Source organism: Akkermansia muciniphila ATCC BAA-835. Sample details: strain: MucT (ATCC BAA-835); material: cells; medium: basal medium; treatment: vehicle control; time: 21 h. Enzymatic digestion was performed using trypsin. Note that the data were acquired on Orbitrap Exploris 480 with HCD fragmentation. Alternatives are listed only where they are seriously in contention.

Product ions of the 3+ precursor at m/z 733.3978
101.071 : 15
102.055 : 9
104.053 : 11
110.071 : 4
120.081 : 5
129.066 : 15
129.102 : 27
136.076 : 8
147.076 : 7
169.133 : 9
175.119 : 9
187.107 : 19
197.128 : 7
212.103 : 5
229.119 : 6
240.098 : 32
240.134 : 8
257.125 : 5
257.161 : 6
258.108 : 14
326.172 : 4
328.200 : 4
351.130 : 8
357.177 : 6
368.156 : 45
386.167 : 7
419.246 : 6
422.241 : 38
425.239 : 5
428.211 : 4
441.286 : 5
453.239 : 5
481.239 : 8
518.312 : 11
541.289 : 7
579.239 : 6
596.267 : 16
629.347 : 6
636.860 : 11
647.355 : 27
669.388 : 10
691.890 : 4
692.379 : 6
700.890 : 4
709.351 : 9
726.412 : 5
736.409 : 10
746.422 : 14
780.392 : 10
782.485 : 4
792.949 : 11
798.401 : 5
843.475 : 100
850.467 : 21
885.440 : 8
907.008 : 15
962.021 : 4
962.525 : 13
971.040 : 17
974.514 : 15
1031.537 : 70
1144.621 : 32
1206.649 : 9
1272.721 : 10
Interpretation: EQQLDLAQKIGMPVEVIMR
Estimated confidence: high
Could also be: none close
Elemental formula: C95H164N26O29S2
Explained intensity: 81%
Cleavages seen: 16 of 18
Measured neutral mass: 2197.172 Da
Peak assignments: imm. Q (101.071), a(1) (102.055), imm. M (104.053), PV-CO internal (169.133), y(1) (175.119), PV internal (197.128), LD internal (229.119), b(2)-H2O (240.098), QQ internal (257.125), QK internal (257.161), b(2) (258.108), PVE internal (326.172), AQK internal (328.200), QLD internal (357.177), b(3)-H2O (368.156), b(3) (386.167), y(3) (419.246), y(7)++ (422.241), PVEV internal (425.239), DLAQ internal (428.211), b(4)-H2O (481.239), y(4) (518.312), b(5)-H2O (596.267), y(5)-H2O (629.347), y(11)++ (636.860), y(5) (647.355), y(12)-H2O++ (691.890), y(12)-NH3++ (692.379), y(12)++ (700.890), b(6)-H2O (709.351), y(13)++ (736.409), y(6) (746.422), b(7)-H2O (780.392), y(14)++ (792.949), b(7) (798.401), y(7) (843.475), y(15)++ (850.467), y(16)++ (907.008), y(17)-NH3++ (962.525), y(17)++ (971.040), y(8) (974.514), y(9) (1031.537), y(10) (1144.621), b(11)-H2O (1206.649), y(11) (1272.721)